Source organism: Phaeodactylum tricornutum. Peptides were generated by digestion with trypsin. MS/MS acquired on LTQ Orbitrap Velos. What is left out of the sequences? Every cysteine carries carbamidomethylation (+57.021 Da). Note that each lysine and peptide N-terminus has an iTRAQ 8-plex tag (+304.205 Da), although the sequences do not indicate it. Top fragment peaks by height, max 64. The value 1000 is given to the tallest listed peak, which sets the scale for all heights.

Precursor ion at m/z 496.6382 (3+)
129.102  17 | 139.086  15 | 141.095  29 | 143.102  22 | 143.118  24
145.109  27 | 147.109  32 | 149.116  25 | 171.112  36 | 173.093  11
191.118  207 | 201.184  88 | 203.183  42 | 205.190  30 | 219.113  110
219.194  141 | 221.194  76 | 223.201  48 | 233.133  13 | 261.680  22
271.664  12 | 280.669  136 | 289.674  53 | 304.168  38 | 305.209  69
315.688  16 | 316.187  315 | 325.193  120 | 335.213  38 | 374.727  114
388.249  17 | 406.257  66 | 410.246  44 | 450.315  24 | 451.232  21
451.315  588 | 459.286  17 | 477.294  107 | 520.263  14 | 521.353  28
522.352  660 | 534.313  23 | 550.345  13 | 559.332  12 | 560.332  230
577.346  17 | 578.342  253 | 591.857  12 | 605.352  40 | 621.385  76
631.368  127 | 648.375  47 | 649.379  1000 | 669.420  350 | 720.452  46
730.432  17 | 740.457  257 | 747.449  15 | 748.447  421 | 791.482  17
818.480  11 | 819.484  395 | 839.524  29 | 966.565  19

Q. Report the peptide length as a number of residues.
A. Number of residues: 9.

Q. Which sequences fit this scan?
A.
  TATAVAFAK [near certain]

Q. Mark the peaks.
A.
143.118,internal-AV-CO
171.112,internal-AV
173.093,internal-AT
191.118,internal-AF-CO
219.113,internal-AF
261.680,y2 2+
305.209,whole tag
335.213,y3 2+
406.257,b1
451.315,y1
459.286,b2-H2O
477.294,b2
522.352,y2
550.345,a3
560.332,b3-H2O
578.342,b3
621.385,a4
631.368,b4-H2O
649.379,b4
669.420,y3
720.452,a5
730.432,b5-H2O
740.457,y4
748.447,b5
819.484,b6
839.524,y5

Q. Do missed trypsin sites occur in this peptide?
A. Missed cleavages: none.

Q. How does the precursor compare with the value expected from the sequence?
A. The calculated m/z equals 496.6396; accordingly, the error equals -2.8 ppm.

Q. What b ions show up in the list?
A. b1, b2, b3, b4, b5 and b6.

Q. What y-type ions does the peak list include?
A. y1, y2, y3, y4 and y5.